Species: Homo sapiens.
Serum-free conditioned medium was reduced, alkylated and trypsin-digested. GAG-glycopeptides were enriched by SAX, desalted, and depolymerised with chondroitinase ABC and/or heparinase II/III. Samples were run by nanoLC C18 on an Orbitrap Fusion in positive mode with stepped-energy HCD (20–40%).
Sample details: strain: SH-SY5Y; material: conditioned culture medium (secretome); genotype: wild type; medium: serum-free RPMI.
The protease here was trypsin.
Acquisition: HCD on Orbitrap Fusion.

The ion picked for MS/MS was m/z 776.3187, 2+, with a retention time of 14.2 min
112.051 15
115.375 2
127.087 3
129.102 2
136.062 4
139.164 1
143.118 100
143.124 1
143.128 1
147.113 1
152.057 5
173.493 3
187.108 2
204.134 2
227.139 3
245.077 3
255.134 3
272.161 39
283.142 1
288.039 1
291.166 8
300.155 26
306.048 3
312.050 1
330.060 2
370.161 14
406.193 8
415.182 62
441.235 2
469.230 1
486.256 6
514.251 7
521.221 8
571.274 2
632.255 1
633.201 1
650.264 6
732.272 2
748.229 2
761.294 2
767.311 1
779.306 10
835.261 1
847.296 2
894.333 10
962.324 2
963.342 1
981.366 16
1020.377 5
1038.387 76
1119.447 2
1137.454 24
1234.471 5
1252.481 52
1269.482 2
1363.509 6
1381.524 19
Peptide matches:
- (+57.02)-IEDVGSDEEDDSGK - 75%
Explained peaks: {"129.102": "y1-H2O", "143.118": "a1", "147.113": "y1", "187.108": "y2-NH3", "204.134": "y2", "245.077": "internal ED", "272.161": "a2", "291.166": "y3", "300.155": "b2", "406.193": "y4", "415.182": "b3", "486.256": "a4", "514.251": "b4", "521.221": "y5", "571.274": "b5", "632.255": "y6-H2O", "650.264": "y6", "761.294": "y7-H2O", "767.311": "parent-H2O 2+", "779.306": "y7", "894.333": "y8", "981.366": "y9", "1020.377": "y10-H2O", "1038.387": "y10", "1119.447": "y11-H2O", "1137.454": "y11", "1234.471": "y12-H2O", "1252.481": "y12", "1363.509": "y13-H2O", "1381.524": "y13"}